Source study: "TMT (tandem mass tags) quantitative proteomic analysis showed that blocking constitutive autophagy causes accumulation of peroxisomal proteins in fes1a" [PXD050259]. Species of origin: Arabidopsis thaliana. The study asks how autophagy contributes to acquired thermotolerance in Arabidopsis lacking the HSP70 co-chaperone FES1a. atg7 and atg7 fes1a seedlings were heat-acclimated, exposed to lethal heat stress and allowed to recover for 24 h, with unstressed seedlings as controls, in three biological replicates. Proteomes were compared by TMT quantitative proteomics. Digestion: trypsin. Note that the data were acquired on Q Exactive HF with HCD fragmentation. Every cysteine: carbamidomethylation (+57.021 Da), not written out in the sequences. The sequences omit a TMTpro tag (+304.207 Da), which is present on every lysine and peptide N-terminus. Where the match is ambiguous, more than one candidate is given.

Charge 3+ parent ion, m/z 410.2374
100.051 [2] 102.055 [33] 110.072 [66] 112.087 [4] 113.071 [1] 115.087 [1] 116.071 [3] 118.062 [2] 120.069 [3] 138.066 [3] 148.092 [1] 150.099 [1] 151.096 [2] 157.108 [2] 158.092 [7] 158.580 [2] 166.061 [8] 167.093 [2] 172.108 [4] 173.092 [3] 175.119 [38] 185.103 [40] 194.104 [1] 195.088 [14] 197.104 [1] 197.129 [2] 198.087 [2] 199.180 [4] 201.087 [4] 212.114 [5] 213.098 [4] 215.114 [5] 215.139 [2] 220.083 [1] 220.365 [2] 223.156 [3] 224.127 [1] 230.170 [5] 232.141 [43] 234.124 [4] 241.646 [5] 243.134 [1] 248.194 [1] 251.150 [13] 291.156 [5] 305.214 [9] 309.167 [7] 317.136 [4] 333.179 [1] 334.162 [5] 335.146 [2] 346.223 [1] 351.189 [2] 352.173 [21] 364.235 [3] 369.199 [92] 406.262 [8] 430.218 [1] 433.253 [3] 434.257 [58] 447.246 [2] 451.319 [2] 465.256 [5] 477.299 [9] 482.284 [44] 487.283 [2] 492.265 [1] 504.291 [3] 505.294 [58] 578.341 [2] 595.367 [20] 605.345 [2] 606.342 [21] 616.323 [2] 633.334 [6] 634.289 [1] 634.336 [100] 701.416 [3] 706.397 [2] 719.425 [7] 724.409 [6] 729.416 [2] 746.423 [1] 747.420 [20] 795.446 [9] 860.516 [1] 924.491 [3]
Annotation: {"y1": 175.119, "y2": 232.141, "y3": 369.199, "y3^2+": 185.103, "y4": 482.284, "y4^2+": 241.646, "y5": 595.367, "y6": 724.409, "y7": 795.446, "b1": 434.257, "b2": 505.294, "b3": 634.336, "b4": 747.420, "y1-18": 157.108, "y1-17": 158.092, "y2-17": 215.114, "y3-18": 351.189, "y3-17": 352.173, "y4-17": 465.256, "y5-17": 578.341, "y6-18": 706.397, "b2-18": 487.283, "b3-18": 616.323, "b4-18": 729.416, "a1": 406.262, "a2": 477.299, "a3": 606.342, "a4": 719.425, "int(HG-28)": 167.093, "int(AE-28)": 173.092, "int(HG)": 195.088, "int(AE)": 201.087, "int(EL-28)": 215.139, "int(IH-28)": 223.156, "int(EL)": 243.134, "int(IH)": 251.150, "int(LIH)": 364.235, "imm. E": 102.055, "imm. H": 110.072, "imm. R-17": 112.087, "cleaved tag": 305.214}
Best hit: EAELIHGR
Confidence: high
Molecular formula: C47[13C]7H90N14[15N]2O16
Calculated mass: 1227.6896 Da
Share of listed intensity explained: 87%
Cleavages seen: 7 of 7
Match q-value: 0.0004
Observed mass: 1227.690 Da
Order not shown by the fragments: none